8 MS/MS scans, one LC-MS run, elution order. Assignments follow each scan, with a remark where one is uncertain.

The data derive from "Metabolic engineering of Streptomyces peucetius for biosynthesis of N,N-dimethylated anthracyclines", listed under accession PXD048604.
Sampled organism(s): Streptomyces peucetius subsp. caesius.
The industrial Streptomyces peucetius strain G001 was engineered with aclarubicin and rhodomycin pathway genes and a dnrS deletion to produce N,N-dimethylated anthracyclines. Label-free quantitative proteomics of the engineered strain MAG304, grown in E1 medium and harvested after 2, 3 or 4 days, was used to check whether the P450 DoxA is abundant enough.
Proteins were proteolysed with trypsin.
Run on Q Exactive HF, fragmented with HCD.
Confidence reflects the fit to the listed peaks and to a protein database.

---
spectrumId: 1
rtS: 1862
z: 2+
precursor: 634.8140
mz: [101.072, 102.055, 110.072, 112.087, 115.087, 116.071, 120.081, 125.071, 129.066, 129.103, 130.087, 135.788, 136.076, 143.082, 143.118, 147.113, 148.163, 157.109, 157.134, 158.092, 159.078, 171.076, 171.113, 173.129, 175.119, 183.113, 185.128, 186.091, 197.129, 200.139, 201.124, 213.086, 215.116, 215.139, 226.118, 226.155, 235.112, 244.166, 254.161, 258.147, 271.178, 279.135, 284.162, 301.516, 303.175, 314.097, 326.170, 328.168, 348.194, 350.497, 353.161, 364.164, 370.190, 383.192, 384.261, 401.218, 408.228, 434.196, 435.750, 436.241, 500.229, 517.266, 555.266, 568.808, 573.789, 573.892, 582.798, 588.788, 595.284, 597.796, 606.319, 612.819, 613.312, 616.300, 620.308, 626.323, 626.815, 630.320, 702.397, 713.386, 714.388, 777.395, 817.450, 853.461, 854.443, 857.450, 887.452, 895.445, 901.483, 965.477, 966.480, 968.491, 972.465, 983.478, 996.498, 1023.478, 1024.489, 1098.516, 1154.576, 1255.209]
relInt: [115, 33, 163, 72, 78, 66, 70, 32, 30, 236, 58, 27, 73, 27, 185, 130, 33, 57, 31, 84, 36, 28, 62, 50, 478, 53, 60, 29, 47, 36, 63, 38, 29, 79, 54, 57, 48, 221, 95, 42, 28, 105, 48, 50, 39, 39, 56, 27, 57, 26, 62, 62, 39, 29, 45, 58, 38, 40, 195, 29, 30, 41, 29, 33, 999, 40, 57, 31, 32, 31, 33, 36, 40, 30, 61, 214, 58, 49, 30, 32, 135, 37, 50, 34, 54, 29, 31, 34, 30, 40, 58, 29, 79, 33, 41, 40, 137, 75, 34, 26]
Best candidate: AVDEN[Deamidated]IPQPER
Chance of being right: 0.98
Elemental formula: C53H85N15O21
Share of listed intensity explained: 22%
Ions assigned:
| m/z | ion |
|---|---|
| 175.119 | y1 |
| 401.218 | y3 |
| 626.323 | y5 |
| 854.443 | y7 |
| 983.478 | y8 |
| 1098.516 | y9 |
| 171.113 | b2 |
| 157.109 | y1-H2O |
| 158.092 | y1-NH3 |
| 965.477 | y8-H2O |
| 143.118 | a2 |
| 258.147 | a3 |
| 101.072 | imm Q |
| 102.055 | imm E |
| 112.087 | imm R-NH3 |

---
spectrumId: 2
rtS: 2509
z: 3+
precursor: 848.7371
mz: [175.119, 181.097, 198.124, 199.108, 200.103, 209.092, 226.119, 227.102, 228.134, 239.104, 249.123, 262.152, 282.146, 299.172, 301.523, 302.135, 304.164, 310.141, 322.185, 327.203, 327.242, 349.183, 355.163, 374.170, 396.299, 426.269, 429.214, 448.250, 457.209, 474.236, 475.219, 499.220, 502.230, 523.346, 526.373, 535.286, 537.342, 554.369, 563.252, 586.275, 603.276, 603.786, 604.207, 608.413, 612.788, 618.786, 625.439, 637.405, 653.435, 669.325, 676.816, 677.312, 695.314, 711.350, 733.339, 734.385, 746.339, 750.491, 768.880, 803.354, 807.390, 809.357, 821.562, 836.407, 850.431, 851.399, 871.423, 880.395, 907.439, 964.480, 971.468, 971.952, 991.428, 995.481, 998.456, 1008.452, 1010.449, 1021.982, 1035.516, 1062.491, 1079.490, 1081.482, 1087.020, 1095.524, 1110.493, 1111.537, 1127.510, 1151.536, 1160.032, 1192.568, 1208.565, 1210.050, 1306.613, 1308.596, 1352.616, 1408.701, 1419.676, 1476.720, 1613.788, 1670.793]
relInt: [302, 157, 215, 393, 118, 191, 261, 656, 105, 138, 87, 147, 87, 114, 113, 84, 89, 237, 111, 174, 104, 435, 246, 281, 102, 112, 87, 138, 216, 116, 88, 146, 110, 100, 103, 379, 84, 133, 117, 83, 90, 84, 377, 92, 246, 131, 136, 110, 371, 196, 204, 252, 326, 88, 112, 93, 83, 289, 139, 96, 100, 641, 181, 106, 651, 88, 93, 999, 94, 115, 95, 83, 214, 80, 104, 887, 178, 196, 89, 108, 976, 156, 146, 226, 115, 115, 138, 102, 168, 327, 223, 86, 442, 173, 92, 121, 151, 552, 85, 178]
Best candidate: [Carbamidomethyl]-APEFTEAAGHGLNLAQANC[Carbamidomethyl]SVSSR
Chance of being right: 0.70
Ions assigned:
| m/z | ion |
|---|---|
| 175.119 | y1 |
| 262.152 | y2 |
| 349.183 | y3 |
| 448.250 | y4 |
| 535.286 | y5 |
| 695.314 | y6 |
| 809.357 | y7 |
| 880.395 | y8 |
| 1008.452 | y9 |
| 1079.490 | y10 |
| 1192.568 | y11 |
| 1306.613 | y12 |
| 1476.720 | y14 |
| 1613.788 | y15 |
| 807.390 | y15++ |
| 1670.793 | y16 |
| 871.423 | y17++ |
| 971.468 | y19++ |
| 1021.982 | y20++ |
| 1095.524 | y21++ |
| 1160.032 | y22++ |
| 1208.565 | y23++ |
| 226.119 | b2 |
| 355.163 | b3 |
| 502.230 | b4 |
| 603.276 | b5 |
| 803.354 | b7 |
| 563.252 | b11++ |
| 1352.616 | b13 |
| 676.816 | b13++ |
| 768.880 | b15++ |
| 677.312 | y6-H2O |
| 991.428 | y9-NH3 |
| 1087.020 | y21-NH3++ |
| 1151.536 | y22-NH3++ |
| 198.124 | a2 |
| 474.236 | a4 |
| 199.108 | internal PE-CO |
| 200.103 | internal AQ |
| 209.092 | internal PE-H2O |
| 227.102 | internal PE |
| 228.134 | internal LN |
| 249.123 | internal FT |
| 299.172 | internal NLA |
| 302.135 | internal TEA |
| 374.170 | internal PEF |
| 475.219 | internal PEFT |

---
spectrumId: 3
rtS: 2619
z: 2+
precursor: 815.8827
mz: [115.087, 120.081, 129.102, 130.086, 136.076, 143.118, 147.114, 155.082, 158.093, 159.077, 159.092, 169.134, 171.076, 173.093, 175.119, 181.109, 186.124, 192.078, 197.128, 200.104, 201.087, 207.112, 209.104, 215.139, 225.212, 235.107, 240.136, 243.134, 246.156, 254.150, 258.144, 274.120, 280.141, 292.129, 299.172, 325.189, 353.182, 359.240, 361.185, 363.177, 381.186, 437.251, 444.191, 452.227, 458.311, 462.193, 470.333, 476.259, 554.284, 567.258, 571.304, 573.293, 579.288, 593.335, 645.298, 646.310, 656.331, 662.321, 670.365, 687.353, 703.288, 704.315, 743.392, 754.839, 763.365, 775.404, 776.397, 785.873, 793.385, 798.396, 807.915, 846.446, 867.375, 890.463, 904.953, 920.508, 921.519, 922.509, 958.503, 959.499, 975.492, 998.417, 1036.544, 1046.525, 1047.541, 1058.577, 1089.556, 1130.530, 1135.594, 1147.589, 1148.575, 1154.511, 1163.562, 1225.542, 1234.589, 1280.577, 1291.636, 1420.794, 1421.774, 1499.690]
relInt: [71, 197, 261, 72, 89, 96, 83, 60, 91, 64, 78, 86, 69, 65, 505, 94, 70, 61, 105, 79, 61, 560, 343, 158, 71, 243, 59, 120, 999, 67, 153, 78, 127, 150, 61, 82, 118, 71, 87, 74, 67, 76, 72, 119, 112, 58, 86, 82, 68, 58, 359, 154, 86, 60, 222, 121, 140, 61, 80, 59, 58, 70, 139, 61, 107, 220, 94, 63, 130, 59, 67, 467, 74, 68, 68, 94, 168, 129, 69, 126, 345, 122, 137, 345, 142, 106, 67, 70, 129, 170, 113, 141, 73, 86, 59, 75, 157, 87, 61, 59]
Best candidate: TGVFAGVMYHDYGGR with an M+1 precursor
Chance of being right: 0.90
Elemental formula: C73H104N20O21S
Share of listed intensity explained: 15%
Ions assigned:
| m/z | ion |
|---|---|
| 175.119 | y1 |
| 452.227 | y4 |
| 567.258 | y5 |
| 704.315 | y6 |
| 867.375 | y7 |
| 998.417 | y8 |
| 1154.511 | y10 |
| 1225.542 | y11 |
| 159.077 | b2 |
| 258.144 | b3 |
| 476.259 | b5 |
| 158.093 | y1-NH3 |
| 240.136 | b3-H2O |
| 120.081 | imm F |
| 136.076 | imm Y |

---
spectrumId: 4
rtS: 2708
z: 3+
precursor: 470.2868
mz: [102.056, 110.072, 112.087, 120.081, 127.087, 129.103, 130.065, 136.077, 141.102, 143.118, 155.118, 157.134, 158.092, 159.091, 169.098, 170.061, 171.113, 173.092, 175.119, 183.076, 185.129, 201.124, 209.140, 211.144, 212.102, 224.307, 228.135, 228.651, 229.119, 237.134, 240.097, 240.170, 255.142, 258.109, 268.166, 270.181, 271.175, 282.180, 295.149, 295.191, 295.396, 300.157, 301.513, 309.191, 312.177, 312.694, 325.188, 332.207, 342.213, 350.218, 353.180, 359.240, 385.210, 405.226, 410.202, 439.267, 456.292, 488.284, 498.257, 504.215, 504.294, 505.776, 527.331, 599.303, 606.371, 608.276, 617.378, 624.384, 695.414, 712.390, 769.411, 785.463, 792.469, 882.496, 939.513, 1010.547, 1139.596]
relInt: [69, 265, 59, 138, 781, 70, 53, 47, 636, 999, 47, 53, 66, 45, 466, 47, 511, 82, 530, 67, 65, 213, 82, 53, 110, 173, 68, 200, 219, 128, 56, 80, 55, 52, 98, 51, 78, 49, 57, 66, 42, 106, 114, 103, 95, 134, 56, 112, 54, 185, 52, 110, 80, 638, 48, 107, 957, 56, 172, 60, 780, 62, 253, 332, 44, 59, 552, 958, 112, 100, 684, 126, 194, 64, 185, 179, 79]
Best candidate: [Carbamidomethyl]-PLHVLPAPAPALR
Chance of being right: 0.55
Competing matches: PLH[Carbamidomethyl]VLPAPAPALR (0.15)
Same sequence; the site is what is uncertain.
Ions assigned for the first candidate:
| m/z | ion |
|---|---|
| 175.119 | y1 |
| 359.240 | y3 |
| 456.292 | y4 |
| 228.651 | y4++ |
| 527.331 | y5 |
| 624.384 | y6 |
| 312.694 | y6++ |
| 695.414 | y7 |
| 792.469 | y8 |
| 268.166 | b2 |
| 405.226 | b3 |
| 504.294 | b4 |
| 617.378 | b5 |
| 309.191 | b5++ |
| 785.463 | b7 |
| 158.092 | y1-NH3 |
| 271.175 | y2-NH3 |
| 342.213 | y3-NH3 |
| 439.267 | y4-NH3 |
| 127.087 | a1 |
| 240.170 | a2 |
| 141.102 | internal PA-CO |
| 157.134 | internal AL-CO |
| 169.098 | internal PA |
| 185.129 | internal AL |
| 209.140 | internal HV-CO |
| 211.144 | internal LP |
| 237.134 | internal HV |
| 282.180 | internal LPA |
| 350.218 | internal LHV |
| 110.072 | imm H |
| 112.087 | imm R-NH3 |

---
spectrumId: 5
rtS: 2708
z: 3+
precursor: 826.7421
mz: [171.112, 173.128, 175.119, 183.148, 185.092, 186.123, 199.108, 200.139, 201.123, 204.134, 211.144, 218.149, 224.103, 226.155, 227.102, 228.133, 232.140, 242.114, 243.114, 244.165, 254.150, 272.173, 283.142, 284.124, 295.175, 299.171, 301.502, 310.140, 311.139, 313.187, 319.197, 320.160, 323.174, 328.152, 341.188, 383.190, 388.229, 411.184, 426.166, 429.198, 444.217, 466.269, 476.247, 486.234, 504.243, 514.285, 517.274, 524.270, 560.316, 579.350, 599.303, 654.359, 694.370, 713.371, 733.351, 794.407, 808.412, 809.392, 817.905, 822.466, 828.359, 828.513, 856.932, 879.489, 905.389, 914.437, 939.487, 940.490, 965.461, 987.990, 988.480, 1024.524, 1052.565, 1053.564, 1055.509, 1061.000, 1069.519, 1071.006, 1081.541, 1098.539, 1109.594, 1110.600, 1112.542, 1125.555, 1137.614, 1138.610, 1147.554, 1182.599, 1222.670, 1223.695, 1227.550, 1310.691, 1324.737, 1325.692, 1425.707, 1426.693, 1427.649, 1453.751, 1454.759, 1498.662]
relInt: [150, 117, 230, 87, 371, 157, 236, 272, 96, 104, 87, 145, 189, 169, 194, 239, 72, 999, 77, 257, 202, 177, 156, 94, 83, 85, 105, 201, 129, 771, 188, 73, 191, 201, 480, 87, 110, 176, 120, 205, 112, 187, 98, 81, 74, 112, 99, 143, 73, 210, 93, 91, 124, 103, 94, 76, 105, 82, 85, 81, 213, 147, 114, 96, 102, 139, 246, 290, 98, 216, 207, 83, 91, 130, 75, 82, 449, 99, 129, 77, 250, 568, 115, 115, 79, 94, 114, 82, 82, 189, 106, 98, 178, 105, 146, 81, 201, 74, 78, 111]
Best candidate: SPGVYFDSSIDKTSDK[Carbamidomethyl]DIFTAK
Chance of being right: 0.60
Competing matches: SPGVYFDSSIDKTSD[Carbamidomethyl]KDIFTAK (0.10)
Same sequence; the site is what is uncertain.
Ions assigned for the first candidate:
| m/z | ion |
|---|---|
| 218.149 | y2 |
| 319.197 | y3 |
| 466.269 | y4 |
| 579.350 | y5 |
| 694.370 | y6 |
| 879.489 | y7 |
| 1081.541 | y9 |
| 1182.599 | y10 |
| 1310.691 | y11 |
| 1425.707 | y12 |
| 713.371 | y12++ |
| 856.932 | y15++ |
| 914.437 | y16++ |
| 987.990 | y17++ |
| 1069.519 | y18++ |
| 1147.554 | y20++ |
| 185.092 | b2 |
| 242.114 | b3 |
| 341.188 | b4 |
| 504.243 | b5 |
| 200.139 | y2-H2O |
| 201.123 | y2-NH3 |
| 1061.000 | y18-NH3++ |
| 224.103 | b3-H2O |
| 323.174 | b4-H2O |
| 486.234 | b5-H2O |
| 313.187 | a4 |
| 476.247 | a5 |
| 254.150 | internal PGV |
| 320.160 | internal GVY |
| 426.166 | internal YFD |

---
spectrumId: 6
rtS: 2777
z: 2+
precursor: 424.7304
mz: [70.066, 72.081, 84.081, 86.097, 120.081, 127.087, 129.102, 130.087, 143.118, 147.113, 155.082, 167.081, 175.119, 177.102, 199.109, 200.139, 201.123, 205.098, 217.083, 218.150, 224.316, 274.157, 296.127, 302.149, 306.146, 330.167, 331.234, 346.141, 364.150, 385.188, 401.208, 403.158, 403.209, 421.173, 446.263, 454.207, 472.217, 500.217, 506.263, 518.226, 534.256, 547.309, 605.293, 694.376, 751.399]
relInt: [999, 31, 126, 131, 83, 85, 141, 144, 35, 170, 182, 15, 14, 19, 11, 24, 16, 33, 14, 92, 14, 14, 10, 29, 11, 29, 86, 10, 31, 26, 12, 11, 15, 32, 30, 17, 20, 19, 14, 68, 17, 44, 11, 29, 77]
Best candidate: PGFTDLAK
Chance of being right: 0.99
Elemental formula: C39H61N9O12
Share of listed intensity explained: 92%
Peptide ends: one end was not made by the enzyme
Ions assigned:
| m/z | ion |
|---|---|
| 147.113 | y1 |
| 218.150 | y2 |
| 331.234 | y3 |
| 446.263 | y4 |
| 547.309 | y5 |
| 274.157 | y5++ |
| 694.376 | y6 |
| 751.399 | y7 |
| 155.082 | b2 |
| 302.149 | b3 |
| 518.226 | b5 |
| 129.102 | y1-H2O |
| 130.087 | y1-NH3 |
| 200.139 | y2-H2O |
| 201.123 | y2-NH3 |
| 385.188 | b4-H2O |
| 500.217 | b5-H2O |
| 127.087 | a2 |
| 177.102 | internal GF-CO |
| 205.098 | internal GF |
| 217.083 | internal TD |
| 306.146 | internal GFT |
| 330.167 | internal TDL |
| 346.141 | internal FTD-H2O |
| 364.150 | internal FTD |
| 421.173 | internal GFTD |
| 70.066 | imm P |
| 84.081 | imm K-NH3 |
| 86.097 | imm L/I |
| 120.081 | imm F |

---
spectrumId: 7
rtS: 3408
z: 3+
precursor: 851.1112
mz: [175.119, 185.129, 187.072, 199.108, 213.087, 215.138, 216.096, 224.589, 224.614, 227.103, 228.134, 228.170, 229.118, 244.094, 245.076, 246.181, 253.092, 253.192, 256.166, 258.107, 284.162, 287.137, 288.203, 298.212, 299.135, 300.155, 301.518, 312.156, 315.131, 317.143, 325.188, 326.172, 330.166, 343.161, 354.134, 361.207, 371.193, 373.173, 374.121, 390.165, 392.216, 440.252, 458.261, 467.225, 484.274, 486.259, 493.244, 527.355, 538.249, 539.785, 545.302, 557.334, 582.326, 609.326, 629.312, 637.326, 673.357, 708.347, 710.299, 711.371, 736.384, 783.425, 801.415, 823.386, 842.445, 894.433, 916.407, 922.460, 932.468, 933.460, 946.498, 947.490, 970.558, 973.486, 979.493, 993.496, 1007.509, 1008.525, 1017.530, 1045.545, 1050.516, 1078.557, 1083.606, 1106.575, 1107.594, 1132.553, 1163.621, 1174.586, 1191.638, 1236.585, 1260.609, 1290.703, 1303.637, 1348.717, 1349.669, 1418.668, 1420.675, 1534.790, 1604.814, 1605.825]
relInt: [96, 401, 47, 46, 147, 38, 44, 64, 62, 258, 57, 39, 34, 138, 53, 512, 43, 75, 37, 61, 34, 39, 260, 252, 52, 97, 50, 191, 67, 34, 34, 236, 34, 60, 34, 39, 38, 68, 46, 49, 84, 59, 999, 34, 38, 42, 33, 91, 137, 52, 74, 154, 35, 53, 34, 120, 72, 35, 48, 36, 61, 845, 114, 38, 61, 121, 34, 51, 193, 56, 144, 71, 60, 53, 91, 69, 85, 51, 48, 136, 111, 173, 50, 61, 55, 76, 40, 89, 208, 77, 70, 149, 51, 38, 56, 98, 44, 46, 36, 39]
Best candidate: AILADAGLTHDLVGADAYPEVPDVK with an M+1 precursor
Chance of being right: 0.99
Elemental formula: C114H180N28O38
Share of listed intensity explained: 62%
Ions assigned:
| m/z | ion |
|---|---|
| 246.181 | y2 |
| 361.207 | y3 |
| 458.261 | y4 |
| 557.334 | y5 |
| 783.425 | y7 |
| 392.216 | y7++ |
| 946.498 | y8 |
| 1017.530 | y9 |
| 1132.553 | y10 |
| 1260.609 | y12 |
| 185.129 | b2 |
| 298.212 | b3 |
| 484.274 | b5 |
| 1078.557 | b11 |
| 539.785 | b11++ |
| 1191.638 | b12 |
| 1290.703 | b13 |
| 1604.814 | b17 |
| 228.170 | y2-H2O |
| 440.252 | y4-H2O |
| 1174.586 | y23-H2O++ |
| 187.072 | internal AD |
| 199.108 | internal PE-CO |
| 213.087 | internal PD |
| 215.138 | internal LT |
| 227.103 | internal PE |
| 228.134 | internal VGA |
| 229.118 | internal DL |
| 244.094 | internal DAG |
| 253.092 | internal HD |
| 258.107 | internal ADA |
| 300.155 | internal LAD |
| 312.156 | internal VPD |
| 315.131 | internal ADAG |
| 326.172 | internal PEV |
| 343.161 | internal VGAD |
| 371.193 | internal LADA |
| 390.165 | internal YPE |
| 467.225 | internal LTHD |
| 538.249 | internal PEVPD |
| 1605.825 | b17 isotope |

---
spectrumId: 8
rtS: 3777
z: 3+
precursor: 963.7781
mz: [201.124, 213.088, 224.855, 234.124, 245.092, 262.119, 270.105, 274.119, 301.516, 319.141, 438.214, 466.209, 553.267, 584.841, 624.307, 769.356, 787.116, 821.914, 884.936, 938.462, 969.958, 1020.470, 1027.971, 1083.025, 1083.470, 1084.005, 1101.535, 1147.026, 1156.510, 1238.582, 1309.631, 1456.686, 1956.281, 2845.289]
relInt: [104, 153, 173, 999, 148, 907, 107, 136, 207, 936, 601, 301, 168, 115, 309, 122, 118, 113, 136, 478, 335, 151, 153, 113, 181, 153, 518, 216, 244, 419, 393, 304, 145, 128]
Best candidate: [Carbamidomethyl]-GFGFIEQDGGGPDVFAHYSNIASSGFR
Chance of being right: 0.40
Ions assigned:
| m/z | ion |
|---|---|
| 553.267 | y5 |
| 624.307 | y6 |
| 938.462 | y9 |
| 1101.535 | y10 |
| 1238.582 | y11 |
| 1309.631 | y12 |
| 1456.686 | y13 |
| 969.958 | y19++ |
| 262.119 | b2 |
| 319.141 | b3 |
| 466.209 | b4 |
| 1147.026 | y22-H2O++ |
| 234.124 | a2 |
| 438.214 | a4 |
| 213.088 | internal PD |